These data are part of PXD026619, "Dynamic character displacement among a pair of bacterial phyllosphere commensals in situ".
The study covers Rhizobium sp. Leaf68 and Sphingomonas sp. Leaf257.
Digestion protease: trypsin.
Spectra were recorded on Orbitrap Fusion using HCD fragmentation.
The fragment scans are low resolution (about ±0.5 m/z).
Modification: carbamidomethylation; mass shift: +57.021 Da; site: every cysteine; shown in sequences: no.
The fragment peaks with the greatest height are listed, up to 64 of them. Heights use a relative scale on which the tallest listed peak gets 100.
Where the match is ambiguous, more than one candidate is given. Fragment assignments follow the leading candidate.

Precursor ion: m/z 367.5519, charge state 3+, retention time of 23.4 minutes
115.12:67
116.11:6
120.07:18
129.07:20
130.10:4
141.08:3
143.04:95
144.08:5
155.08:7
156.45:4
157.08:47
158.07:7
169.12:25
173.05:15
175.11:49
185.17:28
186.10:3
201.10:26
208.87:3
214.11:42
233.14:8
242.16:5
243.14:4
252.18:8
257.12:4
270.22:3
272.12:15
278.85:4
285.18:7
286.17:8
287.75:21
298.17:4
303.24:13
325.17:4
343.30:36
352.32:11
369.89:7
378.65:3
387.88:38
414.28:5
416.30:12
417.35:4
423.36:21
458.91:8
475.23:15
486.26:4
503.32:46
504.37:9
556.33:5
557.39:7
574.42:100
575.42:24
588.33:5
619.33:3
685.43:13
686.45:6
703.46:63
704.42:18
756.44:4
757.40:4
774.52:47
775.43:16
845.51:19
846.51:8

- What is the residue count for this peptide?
  The peptide is 11 residues long.

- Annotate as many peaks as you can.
  a(2) or y(1)-H2O = 157.08, y(1) = 175.11, b(2) = 185.17, y(4)²⁺ = 252.18, y(2)-NH3 = 286.17, y(5)²⁺ = 287.75, y(2) = 303.24, b(8)²⁺ = 343.30, y(6)²⁺ = 352.32, y(7)²⁺ = 387.88, y(3) = 416.30, y(3)+i = 417.35, y(8)²⁺ = 423.36, y(9)²⁺ = 458.91, y(4) = 503.32, y(4)+i = 504.37, y(5)-NH3 = 557.39, y(5) = 574.42, y(5)+i = 575.42, b(8) = 685.43, y(6) = 703.46, y(6)+i = 704.42, y(7)-H2O = 756.44, y(7) = 774.52, y(7)+i = 775.43, y(8) = 845.51, y(8)+i = 846.51

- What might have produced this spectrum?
  - IAAAAEASLKR (confidence 0.99)

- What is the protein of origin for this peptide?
  Aldo/keto reductase (N4G62_07635, A0ABU5LPP8, Sphingomonas sanguinis), residues 107 to 117 (not unique: other genes encoding it, 4).

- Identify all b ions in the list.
  b2 and b8.

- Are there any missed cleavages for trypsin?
  1, located after K10.